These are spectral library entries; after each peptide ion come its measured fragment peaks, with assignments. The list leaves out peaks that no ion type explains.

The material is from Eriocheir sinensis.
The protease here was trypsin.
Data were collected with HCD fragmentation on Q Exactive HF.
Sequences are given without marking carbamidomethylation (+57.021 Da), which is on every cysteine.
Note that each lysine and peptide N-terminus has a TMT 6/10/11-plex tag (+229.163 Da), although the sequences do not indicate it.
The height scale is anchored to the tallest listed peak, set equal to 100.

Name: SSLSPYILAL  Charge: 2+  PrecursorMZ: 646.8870
132.102 7 y1
136.076 10 immonium Y
185.129 11 y2-H2O
199.180 4 int IL-CO
203.139 14 y2
227.175 4 int IL
230.170 15 tag ion
233.129 9 int PY-CO
261.123 8 int PY
316.222 2 y3
317.201 2 b1
374.207 2 int PYI
404.233 4 b2
517.318 12 b3
586.339 34 b4-H2O
604.350 49 b4
701.402 2 b5
836.470 16 a6
846.448 2 b6-H2O
864.466 100 b6
949.556 8 a7
977.550 34 b7
Conf.: secure, 99%